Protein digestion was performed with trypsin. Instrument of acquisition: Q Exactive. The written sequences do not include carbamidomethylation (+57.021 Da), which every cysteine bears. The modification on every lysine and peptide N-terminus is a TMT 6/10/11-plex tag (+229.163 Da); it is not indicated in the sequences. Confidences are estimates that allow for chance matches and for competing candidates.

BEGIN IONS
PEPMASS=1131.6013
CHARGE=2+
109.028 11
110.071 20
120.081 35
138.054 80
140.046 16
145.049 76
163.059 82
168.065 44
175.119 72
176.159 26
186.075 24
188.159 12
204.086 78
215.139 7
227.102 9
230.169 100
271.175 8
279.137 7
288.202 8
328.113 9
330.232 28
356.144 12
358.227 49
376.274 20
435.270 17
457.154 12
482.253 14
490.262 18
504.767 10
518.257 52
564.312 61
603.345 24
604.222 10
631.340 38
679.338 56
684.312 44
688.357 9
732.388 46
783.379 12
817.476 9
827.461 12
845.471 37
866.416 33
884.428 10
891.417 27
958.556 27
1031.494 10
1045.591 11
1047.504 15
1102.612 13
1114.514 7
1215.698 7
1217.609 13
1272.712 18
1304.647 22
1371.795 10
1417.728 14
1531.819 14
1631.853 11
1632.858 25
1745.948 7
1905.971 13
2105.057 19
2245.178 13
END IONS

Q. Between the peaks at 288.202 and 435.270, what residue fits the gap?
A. The spacing comes out at 147.068. That corresponds to phenylalanine (F), residue mass 147.068.

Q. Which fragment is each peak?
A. 175.119 y1; 288.202 y2; 435.270 y3; 564.312 y4; 679.338 y5; 891.417 y7; 1047.504 y9; 1217.609 y11; 1304.647 y12; 1417.728 y13; 1631.853 y15; 358.227 b1; 518.257 b2; 631.340 b3; 732.388 b4; 845.471 b5; 958.556 b6; 1045.591 b7; 1102.612 b8; 1215.698 b9; 1272.712 b10; 271.175 y2-NH3; 827.461 b5-H2O; 330.232 a1; 490.262 a2; 603.345 a3; 817.476 a5; 215.139 internal IT; 328.113 internal PDD; 457.154 internal PDDE; 604.222 internal PDDEF; 120.081 imm(F); 230.169 tag ion

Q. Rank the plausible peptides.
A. QCITLLSGLGVPDDEFIR (almost certain, 99%)

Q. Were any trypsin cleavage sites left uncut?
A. None present.

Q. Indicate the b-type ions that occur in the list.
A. b1, b2, b3, b4, b5, b6, b7, b8, b9 and b10.

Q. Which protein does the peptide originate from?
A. RNA-dependent RNA polymerase (NEMVEDRAFT_v1g70181, A7SSD5), residues 155 to 172.

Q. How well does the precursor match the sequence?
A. The calculated m/z comes out at 1131.6037, for an error of -2.1 ppm.